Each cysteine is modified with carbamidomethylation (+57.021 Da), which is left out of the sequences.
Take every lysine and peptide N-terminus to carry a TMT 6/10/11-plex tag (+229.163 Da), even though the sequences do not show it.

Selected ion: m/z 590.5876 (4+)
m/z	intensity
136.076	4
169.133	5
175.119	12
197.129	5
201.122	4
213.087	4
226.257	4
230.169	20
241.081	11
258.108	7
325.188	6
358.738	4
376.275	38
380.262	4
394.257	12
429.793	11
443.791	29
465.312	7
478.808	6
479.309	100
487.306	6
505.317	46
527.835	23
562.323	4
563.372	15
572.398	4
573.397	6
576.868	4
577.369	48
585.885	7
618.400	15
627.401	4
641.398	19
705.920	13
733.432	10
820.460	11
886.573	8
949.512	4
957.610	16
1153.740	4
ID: KEAVAPVQEESDLEK
Confidence: very high, 99%
Chemical formula: C95[13C]12H178N21[15N]3O34
Calculated monoisotopic mass: 2358.3251 Da
Explained intensity: 80%
Backbone bonds with an ion: 13 of 14
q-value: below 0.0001
From protein: Cytoplasmic dynein 1 intermediate chain 2 (DYNC1I2, Q13409)
Protein positions: 41-55
Measured neutral mass: 2358.321 Da
Order not fixed by the main ion series: K1-E2
Assignments:
- 169.133: int(PV-CO)
- 197.129: int(PV)
- 230.169: tag ion
- 258.108: int(QE)
- 325.188: int(PVQ)
- 358.738: b2++
- 376.275: y1
- 394.257: b3++
- 443.791: b4++
- 479.309: b5++
- 487.306: y2-H2O
- 505.317: y2
- 527.835: b6++
- 577.369: b7++
- 618.400: y3
- 641.398: b8++
- 705.920: b9++
- 733.432: y4
- 820.460: y5
- 886.573: b4
- 957.610: b5
- 1153.740: b7

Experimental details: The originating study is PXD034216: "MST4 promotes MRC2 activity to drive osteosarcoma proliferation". The sample comes from Homo sapiens. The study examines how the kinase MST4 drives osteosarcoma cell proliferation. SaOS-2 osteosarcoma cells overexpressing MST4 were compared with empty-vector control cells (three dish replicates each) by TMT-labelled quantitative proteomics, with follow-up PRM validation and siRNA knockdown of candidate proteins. Conditions of this sample: strain: SaOS-2; material: osteosarcoma cells; tmt mix: MST4 overexpression and empty vector control, three replicates each. Digestion protease: trypsin. MS2 spectra: HCD, acquired on Orbitrap Fusion.